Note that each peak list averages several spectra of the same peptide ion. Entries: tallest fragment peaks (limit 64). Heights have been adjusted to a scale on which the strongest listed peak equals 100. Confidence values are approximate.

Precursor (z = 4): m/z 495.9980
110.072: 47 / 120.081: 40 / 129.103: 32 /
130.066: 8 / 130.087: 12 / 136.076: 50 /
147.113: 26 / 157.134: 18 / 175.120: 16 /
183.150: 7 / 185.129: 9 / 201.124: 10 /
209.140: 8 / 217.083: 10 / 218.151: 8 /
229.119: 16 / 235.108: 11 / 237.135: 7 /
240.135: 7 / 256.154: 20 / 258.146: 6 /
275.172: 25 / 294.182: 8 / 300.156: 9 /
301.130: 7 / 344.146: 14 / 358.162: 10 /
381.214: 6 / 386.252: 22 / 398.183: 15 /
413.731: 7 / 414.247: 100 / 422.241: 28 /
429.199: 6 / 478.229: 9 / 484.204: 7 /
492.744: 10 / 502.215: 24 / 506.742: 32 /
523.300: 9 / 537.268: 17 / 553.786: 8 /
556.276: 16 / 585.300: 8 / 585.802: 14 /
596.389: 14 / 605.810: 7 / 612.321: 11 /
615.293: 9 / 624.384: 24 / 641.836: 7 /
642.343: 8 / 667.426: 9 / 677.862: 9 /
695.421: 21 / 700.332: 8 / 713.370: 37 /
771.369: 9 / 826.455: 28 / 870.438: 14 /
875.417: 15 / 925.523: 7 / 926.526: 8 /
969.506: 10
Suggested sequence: KEDELPYHVVAYDFGAK
Confidence: confident
Calculated mass: 1979.9629 Da
Matched intensity: 50%
Order taken from the database: K1-E2, D3-E4, L5-Y7
Assignments: 110.072 [immonium H], 120.081 [immonium F], 129.103 [y1-H2O], 130.087 [y1-NH3], 136.076 [immonium Y], 147.113 [y1], 201.124 [y2-NH3], 209.140 [int HV-CO], 218.151 [y2], 235.108 [int AY], 237.135 [int HV], 240.135 [b2-H2O], 258.146 [b2], 275.172 [y3], 301.130 [int YH], 358.162 [int DEL], 398.183 [int PYH], 422.241 [y4], 484.204 [b4-H2O], 502.215 [b4], 506.742 [b8^2], 537.268 [y5], 553.786 [y10^2], 556.276 [b9^2], 605.810 [b10^2], 700.332 [y6], 771.369 [y7], 870.438 [y8], 875.417 [b7], 969.506 [y9]

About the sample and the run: The material is from Escherichia coli. Fragmentation by HCD.